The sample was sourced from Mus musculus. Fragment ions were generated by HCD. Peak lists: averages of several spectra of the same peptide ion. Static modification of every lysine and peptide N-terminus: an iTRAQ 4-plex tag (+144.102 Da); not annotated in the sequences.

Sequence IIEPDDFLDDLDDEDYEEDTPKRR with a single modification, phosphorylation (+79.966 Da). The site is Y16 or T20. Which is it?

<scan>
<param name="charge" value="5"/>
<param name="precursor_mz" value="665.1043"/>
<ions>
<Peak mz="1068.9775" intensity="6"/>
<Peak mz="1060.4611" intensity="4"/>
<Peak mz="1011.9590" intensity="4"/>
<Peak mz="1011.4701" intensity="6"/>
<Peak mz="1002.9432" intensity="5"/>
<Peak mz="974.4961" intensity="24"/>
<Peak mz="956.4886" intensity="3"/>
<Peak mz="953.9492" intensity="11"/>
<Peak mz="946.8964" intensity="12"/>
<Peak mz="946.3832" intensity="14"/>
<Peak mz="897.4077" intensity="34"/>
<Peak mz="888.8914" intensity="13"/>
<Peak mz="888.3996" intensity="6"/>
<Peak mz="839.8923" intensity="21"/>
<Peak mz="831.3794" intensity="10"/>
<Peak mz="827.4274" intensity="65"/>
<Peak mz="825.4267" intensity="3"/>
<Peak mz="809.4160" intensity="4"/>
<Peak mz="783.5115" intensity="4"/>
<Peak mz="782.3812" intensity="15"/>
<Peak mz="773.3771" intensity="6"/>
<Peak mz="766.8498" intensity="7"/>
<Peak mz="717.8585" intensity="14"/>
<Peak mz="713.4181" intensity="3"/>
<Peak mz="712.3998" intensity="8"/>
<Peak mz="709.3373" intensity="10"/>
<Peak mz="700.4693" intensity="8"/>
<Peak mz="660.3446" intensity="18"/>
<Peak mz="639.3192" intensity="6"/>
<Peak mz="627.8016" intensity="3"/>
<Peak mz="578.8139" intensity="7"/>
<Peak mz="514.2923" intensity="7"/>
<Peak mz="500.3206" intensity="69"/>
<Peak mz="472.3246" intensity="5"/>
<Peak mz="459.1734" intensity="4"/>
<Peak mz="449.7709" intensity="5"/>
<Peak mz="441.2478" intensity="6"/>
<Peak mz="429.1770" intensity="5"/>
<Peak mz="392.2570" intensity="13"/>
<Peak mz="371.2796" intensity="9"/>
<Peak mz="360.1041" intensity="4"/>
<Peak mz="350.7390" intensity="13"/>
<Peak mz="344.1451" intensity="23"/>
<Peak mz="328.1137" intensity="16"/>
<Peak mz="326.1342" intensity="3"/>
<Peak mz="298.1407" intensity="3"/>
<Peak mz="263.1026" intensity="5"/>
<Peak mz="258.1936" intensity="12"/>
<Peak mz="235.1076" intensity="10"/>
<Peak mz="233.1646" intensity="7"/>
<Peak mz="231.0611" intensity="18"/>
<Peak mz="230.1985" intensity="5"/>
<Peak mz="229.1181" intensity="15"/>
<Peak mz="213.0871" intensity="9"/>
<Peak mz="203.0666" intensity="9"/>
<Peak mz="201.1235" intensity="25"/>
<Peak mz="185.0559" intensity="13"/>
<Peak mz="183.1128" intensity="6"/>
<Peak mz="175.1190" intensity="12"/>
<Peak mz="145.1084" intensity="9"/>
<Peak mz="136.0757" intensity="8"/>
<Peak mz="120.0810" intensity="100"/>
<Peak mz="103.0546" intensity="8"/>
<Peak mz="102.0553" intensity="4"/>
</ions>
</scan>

What is seen for y_5++ at 441.2478 and y_8++ at 627.8016 fits T20 and does not fit Y16. T20 carries the modification: IIEPDDFLDDLDDEDYEEDT[Phospho]PKRR.

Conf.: very high
Annotation: 175.1190 (y_1) | 700.4693 (y_4) | 350.7390 (y_4++) | 441.2478 (y_5++) | 627.8016 (y_8++) | 709.3373 (y_9++) | 766.8498 (y_10++) | 831.3794 (y_11++) | 888.8914 (y_12++) | 946.3832 (y_13++) | 1002.9432 (y_14++) | 1060.4611 (y_15++) | 258.1936 (b_1) | 371.2796 (b_2) | 500.3206 (b_3) | 712.3998 (b_5) | 827.4274 (b_6) | 974.4961 (b_7) | 783.5115 (y_5-H3PO4) | 392.2570 (y_5-H3PO4++) | 449.7709 (y_6-H3PO4++) | 514.2923 (y_7-H3PO4++) | 578.8139 (y_8-H3PO4++) | 660.3446 (y_9-H3PO4++) | 717.8585 (y_10-H3PO4++) | 782.3812 (y_11-H3PO4++) | 839.8923 (y_12-H3PO4++) | 897.4077 (y_13-H3PO4++) | 953.9492 (y_14-H3PO4++) | 1011.4701 (y_15-H3PO4++) | 1068.9775 (y_16-H3PO4++) | 809.4160 (b_6-H2O) | 956.4886 (b_7-H2O) | 230.1985 (a_1) | 472.3246 (a_3) | 201.1235 (int. LD-CO) | 203.0666 (int. DD-CO) | 213.0871 (int. PD) | 229.1181 (int. LD) | 231.0611 (int. DD) | 235.1076 (int. DF-CO) | 263.1026 (int. DF) | 328.1137 (int. PDD) | 344.1451 (int. LDD) | 360.1041 (int. DDE) | 459.1734 (int. DDLD) | 102.0553 (Imm-E) | 120.0810 (Imm-F) | 136.0757 (Imm-Y) | 145.1084 (intact tag) | 946.8964 (y_13++ isotope) | 1011.9590 (y_15-H3PO4++ isotope)